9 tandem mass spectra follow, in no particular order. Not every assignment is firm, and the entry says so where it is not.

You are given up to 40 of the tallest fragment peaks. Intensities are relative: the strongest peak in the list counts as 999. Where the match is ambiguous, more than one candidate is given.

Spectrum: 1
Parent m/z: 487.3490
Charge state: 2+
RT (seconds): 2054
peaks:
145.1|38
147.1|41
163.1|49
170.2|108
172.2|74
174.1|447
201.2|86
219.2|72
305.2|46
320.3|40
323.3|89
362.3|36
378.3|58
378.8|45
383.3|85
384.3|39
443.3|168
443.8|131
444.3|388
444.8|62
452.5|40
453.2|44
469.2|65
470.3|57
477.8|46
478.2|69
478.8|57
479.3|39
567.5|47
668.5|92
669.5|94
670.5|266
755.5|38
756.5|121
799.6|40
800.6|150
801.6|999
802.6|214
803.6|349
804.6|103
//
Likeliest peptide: no peptide assigned

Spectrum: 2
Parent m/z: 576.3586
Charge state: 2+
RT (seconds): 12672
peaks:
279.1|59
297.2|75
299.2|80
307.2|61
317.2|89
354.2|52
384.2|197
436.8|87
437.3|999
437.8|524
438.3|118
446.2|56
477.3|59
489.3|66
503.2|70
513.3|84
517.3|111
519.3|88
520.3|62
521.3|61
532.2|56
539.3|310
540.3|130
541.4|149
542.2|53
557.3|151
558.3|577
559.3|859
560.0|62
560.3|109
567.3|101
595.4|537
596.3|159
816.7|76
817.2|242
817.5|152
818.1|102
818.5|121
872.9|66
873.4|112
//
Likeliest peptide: unassigned

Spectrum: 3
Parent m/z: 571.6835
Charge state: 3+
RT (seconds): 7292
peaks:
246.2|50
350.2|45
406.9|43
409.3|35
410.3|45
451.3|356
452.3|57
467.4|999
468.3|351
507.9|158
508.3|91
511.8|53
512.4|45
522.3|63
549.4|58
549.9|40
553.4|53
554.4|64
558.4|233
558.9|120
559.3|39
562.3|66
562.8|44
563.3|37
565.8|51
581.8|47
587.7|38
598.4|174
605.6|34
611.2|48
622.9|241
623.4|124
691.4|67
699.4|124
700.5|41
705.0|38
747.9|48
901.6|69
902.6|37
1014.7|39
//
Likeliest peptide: (itraq8)-VSSLPIITFK(itraq8), more likely than not
Fragment assignments:
350.2	y3++
406.9	y4++
451.3	y1
452.3	y1 iso1
507.9	b7++
511.8	y6++
549.4	b8-H2O++
558.4	b8++
598.4	y2
622.9	b9-H2O++
691.4	b4
699.4	y3
700.5	y3 iso1
901.6	b6
902.6	b6 iso1
1014.7	b7

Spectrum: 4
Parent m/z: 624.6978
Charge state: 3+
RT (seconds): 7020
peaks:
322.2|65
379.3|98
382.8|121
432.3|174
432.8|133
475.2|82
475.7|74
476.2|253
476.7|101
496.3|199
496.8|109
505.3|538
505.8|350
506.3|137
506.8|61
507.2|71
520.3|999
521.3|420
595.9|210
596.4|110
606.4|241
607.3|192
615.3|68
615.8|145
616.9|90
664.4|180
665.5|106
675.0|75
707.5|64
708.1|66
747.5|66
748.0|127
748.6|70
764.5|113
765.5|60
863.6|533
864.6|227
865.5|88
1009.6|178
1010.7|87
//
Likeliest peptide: unidentified

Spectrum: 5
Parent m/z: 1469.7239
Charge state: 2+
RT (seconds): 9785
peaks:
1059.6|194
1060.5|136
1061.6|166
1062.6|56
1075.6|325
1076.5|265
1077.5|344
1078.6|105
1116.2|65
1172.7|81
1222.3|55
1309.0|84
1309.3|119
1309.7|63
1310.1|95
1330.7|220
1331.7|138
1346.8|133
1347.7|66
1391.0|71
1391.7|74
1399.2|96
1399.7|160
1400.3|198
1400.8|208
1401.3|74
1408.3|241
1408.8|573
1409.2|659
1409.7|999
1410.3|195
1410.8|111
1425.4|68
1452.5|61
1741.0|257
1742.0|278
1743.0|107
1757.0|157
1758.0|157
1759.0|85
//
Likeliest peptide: unidentified

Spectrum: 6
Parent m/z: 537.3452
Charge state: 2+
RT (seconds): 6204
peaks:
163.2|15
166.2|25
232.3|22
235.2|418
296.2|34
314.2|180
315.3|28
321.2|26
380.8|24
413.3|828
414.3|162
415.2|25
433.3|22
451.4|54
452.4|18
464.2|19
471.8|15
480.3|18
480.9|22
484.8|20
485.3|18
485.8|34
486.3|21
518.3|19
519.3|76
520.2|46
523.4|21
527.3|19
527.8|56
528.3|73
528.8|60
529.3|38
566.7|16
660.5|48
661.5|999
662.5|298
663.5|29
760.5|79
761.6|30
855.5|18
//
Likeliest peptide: (ac)-ASIVPLK(itraq8), more likely than not
Fragment assignments:
296.2	b3-H2O
314.2	b3
380.8	y4++
413.3	b4
414.3	b4 iso1
433.3	y1-H2O
451.4	y1
452.4	y1 iso1
480.9	y6++
528.3	precursor-H2O++
661.5	y3
662.5	y3 iso1
760.5	y4
761.6	y4 iso1

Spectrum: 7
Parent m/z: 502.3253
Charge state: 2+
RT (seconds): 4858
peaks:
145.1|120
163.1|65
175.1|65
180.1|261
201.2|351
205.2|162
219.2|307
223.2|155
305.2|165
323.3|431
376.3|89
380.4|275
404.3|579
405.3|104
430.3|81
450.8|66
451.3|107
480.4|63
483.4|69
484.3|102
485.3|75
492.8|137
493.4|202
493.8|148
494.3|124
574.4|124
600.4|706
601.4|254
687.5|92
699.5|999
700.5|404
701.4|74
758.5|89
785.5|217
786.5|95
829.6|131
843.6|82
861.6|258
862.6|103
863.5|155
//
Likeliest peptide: (itraq8)-VGLIAAR, more likely than not
Fragment assignments:
175.1	y1
376.3	a1
404.3	b1
405.3	b1 iso1
430.3	y4
493.4	precursor-H2O++
574.4	b3
600.4	y6
601.4	y6 iso1
687.5	b4
758.5	b5
829.6	b6

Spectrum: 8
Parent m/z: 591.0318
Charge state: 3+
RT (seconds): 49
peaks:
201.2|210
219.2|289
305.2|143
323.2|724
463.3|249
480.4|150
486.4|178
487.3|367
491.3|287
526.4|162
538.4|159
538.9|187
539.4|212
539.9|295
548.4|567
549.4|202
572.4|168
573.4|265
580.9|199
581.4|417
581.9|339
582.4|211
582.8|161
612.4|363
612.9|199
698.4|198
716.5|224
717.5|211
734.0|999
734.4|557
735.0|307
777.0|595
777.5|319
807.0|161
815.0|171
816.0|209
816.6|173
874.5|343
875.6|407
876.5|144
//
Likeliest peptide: no reliable match

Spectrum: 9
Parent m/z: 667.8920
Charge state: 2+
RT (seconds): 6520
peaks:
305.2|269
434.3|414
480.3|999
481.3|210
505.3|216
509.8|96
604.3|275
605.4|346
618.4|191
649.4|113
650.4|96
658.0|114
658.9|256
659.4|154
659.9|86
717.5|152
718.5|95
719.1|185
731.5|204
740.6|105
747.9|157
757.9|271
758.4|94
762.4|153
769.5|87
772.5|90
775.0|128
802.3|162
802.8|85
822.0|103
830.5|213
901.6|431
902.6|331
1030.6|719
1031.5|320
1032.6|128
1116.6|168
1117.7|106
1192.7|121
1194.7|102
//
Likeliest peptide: (itraq8)-EALISQLTR, more likely than not
Fragment assignments:
434.3	b1
505.3	b2
604.3	y5
618.4	b3
658.9	precursor-H2O++
717.5	y6
731.5	b4
830.5	y7
901.6	y8

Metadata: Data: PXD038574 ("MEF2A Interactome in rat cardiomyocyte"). Species: Rattus norvegicus. Recorded for this sample: strain: Sprague Dawley; material: primary neonatal cardiomyocytes; treatment: anti-Flag immunoprecipitation; medium: DMEM/F12 with 10% fetal bovine serum; mixed conditions: 3 Flag-MEF2A transfected and 3 non-transfected control IPs. Proteolysis was carried out with trypsin. Setup: Orbitrap Fusion, CID. Low-resolution MS/MS; allow 0.5 m/z on fragment masses.